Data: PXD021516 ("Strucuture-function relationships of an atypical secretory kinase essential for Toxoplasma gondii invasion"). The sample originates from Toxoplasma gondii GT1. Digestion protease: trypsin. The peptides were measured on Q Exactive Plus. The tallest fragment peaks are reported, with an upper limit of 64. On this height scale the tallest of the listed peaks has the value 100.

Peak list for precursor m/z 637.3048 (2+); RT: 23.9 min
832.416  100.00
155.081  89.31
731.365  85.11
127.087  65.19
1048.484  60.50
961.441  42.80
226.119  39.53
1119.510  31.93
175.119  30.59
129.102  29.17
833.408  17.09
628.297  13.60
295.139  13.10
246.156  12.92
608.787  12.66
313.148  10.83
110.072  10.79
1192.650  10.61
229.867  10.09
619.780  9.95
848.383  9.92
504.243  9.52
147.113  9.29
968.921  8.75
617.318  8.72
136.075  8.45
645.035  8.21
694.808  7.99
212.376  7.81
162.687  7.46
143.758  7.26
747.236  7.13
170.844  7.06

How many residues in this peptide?
13 residues in total.

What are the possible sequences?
{"GPASETGGLEEAR": 0.99}

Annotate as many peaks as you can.
  127.087 a2
  155.081 b2
  175.119 y1
  226.119 b3
  246.156 y2
  295.139 b4-H2O
  313.148 b4
  504.243 y4
  608.787 y12²⁺
  617.318 y5
  628.297 prec-H2O²⁺
  731.365 y7
  832.416 y8
  961.441 y9
  1048.484 y10
  1119.510 y11

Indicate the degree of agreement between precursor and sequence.
The deviation from the calculated m/z of 637.3046 is +0.3 ppm.